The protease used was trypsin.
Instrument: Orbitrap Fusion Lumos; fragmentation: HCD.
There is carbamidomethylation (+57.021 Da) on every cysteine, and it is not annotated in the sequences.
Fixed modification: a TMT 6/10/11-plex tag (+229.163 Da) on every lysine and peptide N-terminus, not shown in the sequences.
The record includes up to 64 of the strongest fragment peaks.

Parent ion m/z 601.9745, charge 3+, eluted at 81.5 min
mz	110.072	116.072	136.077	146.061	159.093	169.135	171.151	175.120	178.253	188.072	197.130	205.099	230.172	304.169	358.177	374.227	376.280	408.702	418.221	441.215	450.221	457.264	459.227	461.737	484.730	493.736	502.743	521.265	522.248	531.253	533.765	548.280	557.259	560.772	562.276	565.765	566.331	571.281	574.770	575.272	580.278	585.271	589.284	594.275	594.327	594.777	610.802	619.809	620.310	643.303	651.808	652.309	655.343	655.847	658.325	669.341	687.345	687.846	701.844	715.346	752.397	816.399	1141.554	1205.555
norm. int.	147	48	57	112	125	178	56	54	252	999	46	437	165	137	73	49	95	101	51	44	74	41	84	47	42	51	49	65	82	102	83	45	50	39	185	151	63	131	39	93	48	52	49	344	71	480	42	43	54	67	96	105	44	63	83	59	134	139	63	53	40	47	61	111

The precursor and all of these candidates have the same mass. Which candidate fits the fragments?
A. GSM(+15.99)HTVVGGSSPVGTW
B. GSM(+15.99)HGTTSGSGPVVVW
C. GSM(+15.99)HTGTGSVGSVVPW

B - GSM(+15.99)HGTTSGSGPVVVW. Counting the matched b and y ions gives 4 for A, 15 for B and 8 for C.

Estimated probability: 98%
Assignments: imm H = 110.07, imm W = 159.09, y(1) = 205.10, cleaved tag = 230.17, y(2) = 304.17, b(5)++ = 358.18, b(2) = 374.23, b(6)++ = 408.70, b(7)-H2O++ = 450.22, b(3)-CH4SO = 457.26, b(7)++ = 459.23, b(8)-H2O++ = 493.74, b(8)++ = 502.74, b(3) = 521.27, b(9)-H2O++ = 522.25, b(9)++ = 531.25, b(10)-H2O++ = 565.77, b(10)++ = 574.77, b(11)-H2O++ = 594.28, b(4)-CH4SO = 594.33, b(11)-H2O++ 13C = 594.78, b(12)++ = 651.81, b(12)++ 13C = 652.31, b(4) = 658.33, b(5) = 715.35, b(6)-CH4SO = 752.40, b(6) = 816.40, b(11)-CH4SO = 1141.55, b(11) = 1205.56